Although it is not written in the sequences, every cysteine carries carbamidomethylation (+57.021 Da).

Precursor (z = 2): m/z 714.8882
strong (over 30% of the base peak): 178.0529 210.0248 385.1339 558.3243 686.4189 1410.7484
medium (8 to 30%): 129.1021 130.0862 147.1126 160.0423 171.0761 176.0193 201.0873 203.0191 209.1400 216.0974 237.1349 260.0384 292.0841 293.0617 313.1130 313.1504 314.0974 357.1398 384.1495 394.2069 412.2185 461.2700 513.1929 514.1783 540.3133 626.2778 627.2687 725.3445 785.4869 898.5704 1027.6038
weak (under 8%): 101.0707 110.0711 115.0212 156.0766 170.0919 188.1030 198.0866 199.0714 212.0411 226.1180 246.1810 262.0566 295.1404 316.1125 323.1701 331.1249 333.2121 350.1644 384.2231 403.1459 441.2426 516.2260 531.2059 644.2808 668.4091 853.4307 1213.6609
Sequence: QSDAELVKPGASVK, 99%
Mods: none
Molecular formula: C61H105N17O22
Cleavages seen: 11 of 13
Neutral mass: 1427.762 Da
Cleavage: one end was not made by the enzyme
Order not shown by the fragments: Q1-S2, G10-A11
Assignments: 101.0707 a1, 129.1021 y1-H2O, 130.0862 y1-NH3, 147.1126 y1, 188.1030 a2, 198.0866 b2-H2O, 199.0714 b2-NH3, 201.0873 int. AE, 216.0974 b2, 226.1180 int. PGA, 246.1810 y2, 313.1130 b3-H2O, 313.1504 int. PGAS, 314.0974 b3-NH3, 316.1125 int. DAE, 331.1249 b3, 333.2121 y3, 384.1495 b4-H2O, 385.1339 b4-NH3, 403.1459 int. SDAE, 412.2185 int. PGASV, 461.2700 y5, 513.1929 b5-H2O, 514.1783 b5-NH3, 531.2059 b5, 540.3133 y6-H2O, 558.3243 y6, 626.2778 b6-H2O, 644.2808 b6, 668.4091 y7-H2O, 686.4189 y7, 725.3445 b7-H2O, 785.4869 y8, 898.5704 y9, 1027.6038 y10

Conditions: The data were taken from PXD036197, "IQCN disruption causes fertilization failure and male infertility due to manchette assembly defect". In terms of species, the sample is from Mus musculus. The proteins were cleaved with trypsin. The instrument was Q Exactive HF. Where isotope peaks gave a fragment's charge, it was converted to its singly charged m/z.